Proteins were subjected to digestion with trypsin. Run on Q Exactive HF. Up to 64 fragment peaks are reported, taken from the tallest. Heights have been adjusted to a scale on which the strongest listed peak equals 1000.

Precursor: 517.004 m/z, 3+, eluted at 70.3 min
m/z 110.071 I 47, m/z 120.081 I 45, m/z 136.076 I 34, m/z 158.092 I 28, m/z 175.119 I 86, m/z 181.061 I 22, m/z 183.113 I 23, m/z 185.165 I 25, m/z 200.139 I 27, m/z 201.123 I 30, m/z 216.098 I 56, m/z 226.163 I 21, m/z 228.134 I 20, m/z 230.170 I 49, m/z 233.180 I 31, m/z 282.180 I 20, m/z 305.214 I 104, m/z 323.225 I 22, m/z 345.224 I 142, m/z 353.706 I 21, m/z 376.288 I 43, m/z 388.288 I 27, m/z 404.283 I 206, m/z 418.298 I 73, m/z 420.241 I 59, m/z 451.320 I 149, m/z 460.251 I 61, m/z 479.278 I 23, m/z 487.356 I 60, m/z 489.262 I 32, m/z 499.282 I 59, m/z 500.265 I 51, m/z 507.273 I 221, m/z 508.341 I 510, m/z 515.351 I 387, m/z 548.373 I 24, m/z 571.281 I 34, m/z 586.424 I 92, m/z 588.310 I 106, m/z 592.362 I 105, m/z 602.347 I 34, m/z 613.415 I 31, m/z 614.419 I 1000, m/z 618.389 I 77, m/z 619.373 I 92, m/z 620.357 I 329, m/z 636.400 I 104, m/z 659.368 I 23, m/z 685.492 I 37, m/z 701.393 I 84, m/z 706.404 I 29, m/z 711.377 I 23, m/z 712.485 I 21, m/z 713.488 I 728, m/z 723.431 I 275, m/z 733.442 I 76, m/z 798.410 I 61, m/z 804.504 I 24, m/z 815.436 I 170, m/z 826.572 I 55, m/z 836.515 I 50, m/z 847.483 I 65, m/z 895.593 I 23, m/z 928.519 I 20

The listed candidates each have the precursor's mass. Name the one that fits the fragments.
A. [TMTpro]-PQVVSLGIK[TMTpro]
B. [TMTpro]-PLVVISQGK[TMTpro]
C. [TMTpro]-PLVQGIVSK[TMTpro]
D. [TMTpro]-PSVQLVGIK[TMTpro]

It's B: [TMTpro]-PLVVISQGK[TMTpro]. Per candidate, the matched b and y ions number 2 for A, 10 for B, 4 for C and 2 for D.

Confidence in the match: very strong
Marked peaks: b3 = 614.419; b4 = 713.488; y2 = 508.341; b2 = 515.351; y4 = 723.431; y1 = 451.320; whole tag = 305.214; y3 = 636.400; a3 = 586.424; y3-NH3 = 619.373; y3-H2O = 618.389; a2 = 487.356; internal-SQ = 216.098; b5 = 826.572; y5 = 836.515; a4 = 685.492; internal-IS = 201.123; y4-NH3 = 706.404; internal-IS-H2O = 183.113; b6-H2O = 895.593; y1²⁺ = 226.163; y4-NH3²⁺ = 353.706